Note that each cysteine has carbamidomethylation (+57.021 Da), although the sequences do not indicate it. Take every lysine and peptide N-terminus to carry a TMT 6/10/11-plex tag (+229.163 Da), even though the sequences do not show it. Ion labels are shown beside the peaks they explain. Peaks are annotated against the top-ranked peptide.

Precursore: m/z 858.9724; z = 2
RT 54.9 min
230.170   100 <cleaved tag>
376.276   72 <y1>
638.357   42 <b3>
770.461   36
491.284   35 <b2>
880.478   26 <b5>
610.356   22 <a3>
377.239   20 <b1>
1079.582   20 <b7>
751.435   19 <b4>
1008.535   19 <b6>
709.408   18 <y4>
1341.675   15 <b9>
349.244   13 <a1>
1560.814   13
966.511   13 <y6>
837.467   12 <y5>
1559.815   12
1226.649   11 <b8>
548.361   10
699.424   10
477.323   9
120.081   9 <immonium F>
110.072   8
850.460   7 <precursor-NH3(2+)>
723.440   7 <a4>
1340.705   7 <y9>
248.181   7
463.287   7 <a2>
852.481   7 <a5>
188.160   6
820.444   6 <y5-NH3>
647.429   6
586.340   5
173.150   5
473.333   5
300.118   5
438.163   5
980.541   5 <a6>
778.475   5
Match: FNFLEQAFDK
Confidence in the match: 0.99
Not ruled out: none
Mods: only the fixed ones
Elemental formula: C76[13C]8H123N15[15N]2O21
Precursor mass error: +0.8 ppm
Matched intensity: 78%
Bond coverage: 9 of 9
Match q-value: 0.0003
Taxon: Homo sapiens
Measured neutral mass: 1715.930 Da
Order not shown by the fragments: none
Probably co-isolated: EINLAPDSSSVVVSGLMVATK (3+), giving y2 477.32, y3 548.36, b3 586.34, y4 647.43, b4 699.42, b5 770.46, y5 778.48

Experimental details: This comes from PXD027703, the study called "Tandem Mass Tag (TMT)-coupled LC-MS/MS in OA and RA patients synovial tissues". Derived from Homo sapiens. Sample conditions: run type: fraction series; material: synovial tissue; mixed groups: rheumatoid arthritis pools and osteoarthritis pools; extract: high pH reversed-phase peptide fraction. Proteins were proteolysed with trypsin. How were the spectra acquired? On Q Exactive, using HCD.